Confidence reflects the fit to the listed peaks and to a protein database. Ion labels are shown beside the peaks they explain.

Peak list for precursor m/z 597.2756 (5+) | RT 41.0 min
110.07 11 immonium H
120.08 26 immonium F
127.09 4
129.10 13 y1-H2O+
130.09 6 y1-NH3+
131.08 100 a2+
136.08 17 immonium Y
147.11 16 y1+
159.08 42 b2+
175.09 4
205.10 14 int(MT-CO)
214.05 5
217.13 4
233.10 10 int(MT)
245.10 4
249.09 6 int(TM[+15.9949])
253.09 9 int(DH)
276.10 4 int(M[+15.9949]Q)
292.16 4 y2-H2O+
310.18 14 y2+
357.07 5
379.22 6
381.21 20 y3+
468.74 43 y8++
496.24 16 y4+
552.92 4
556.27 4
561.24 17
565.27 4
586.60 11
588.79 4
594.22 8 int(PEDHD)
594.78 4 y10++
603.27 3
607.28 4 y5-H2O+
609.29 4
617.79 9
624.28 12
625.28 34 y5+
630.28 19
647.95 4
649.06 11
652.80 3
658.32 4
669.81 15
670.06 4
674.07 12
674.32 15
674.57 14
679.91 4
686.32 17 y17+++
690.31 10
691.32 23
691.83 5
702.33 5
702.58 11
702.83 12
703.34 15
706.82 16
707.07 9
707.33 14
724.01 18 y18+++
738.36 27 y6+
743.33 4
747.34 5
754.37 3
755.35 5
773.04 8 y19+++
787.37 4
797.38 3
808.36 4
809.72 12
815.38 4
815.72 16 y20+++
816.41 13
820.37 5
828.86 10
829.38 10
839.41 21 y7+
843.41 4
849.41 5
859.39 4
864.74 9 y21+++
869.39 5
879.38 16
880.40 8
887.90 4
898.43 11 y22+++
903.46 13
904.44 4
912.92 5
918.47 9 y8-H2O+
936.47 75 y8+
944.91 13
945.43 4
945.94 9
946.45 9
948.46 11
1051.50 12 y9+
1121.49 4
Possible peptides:
  SAMTM[+15.9949]QFISHRFPEDHDPTIEDAYK - 0.70
  SAM[+15.9949]TMQFISHRFPEDHDPTIEDAYK - 0.30
Positional isomers that this scan does not fully resolve.
From protein: GTP-binding protein Rit1 (RIT1, Q92963)

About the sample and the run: Taxon: Homo sapiens. Protease for the digest: trypsin. Which fragmentation method? HCD.